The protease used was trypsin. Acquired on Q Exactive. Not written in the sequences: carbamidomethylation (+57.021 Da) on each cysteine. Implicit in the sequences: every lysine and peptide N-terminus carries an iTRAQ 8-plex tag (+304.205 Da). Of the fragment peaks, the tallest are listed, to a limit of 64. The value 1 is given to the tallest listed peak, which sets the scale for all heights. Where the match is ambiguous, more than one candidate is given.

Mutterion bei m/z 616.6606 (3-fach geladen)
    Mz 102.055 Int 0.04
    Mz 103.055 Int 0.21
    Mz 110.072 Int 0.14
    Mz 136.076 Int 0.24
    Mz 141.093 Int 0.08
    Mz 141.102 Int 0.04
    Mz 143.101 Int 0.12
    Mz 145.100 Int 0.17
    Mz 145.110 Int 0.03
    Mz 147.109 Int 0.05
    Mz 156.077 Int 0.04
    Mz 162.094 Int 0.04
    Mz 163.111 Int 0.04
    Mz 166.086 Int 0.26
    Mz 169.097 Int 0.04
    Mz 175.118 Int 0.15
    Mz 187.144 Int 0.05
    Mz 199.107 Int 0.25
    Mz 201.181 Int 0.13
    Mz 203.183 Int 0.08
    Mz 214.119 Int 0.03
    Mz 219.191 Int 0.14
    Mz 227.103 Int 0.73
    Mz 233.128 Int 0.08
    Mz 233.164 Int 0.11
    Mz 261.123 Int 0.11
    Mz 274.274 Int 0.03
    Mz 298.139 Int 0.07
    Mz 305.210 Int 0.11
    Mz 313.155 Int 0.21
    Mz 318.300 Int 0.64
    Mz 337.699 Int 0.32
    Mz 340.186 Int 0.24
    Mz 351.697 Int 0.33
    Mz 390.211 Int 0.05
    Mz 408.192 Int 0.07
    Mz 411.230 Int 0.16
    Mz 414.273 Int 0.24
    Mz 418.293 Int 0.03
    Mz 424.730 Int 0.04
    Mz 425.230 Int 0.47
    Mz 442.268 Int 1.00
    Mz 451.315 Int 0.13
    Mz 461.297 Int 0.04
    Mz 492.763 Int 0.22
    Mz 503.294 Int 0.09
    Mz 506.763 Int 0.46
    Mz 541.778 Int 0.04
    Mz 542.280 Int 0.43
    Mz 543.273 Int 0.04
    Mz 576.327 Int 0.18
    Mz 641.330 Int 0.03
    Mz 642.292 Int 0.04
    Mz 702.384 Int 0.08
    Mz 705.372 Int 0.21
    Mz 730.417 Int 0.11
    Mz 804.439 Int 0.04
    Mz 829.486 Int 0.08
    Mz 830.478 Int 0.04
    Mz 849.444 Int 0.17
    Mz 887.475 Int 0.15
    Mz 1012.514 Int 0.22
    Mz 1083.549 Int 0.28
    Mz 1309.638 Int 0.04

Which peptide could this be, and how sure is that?
HPYFYAPELLFF, probability 99%

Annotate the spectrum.
mz,ion
102.06,Imm-E
110.07,Imm-H
136.08,Imm-Y
141.10,int AP-CO
166.09,y(1)
169.10,int AP
199.11,int PE-CO
227.10,int PE
233.13,int PY-CO
261.12,int PY
298.14,int APE
305.21,intact tag
313.16,y(2)
340.19,int PEL
351.70,b(3) 2+
408.19,int PYF
414.27,a(1)
425.23,b(4) 2+
442.27,b(1)
506.76,b(5) 2+
542.28,b(6) 2+
642.29,int PYFYA
702.38,b(3)
849.44,b(4)
1012.51,b(5)
1083.55,b(6)
1309.64,b(8)

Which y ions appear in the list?
y1 and y2.

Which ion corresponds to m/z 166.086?
Ion: y(1). m/z: 166.086. Corresponds to the last residue (F), charge 1+.

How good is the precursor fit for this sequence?
The expected m/z is 616.6606, making the error -0.1 ppm.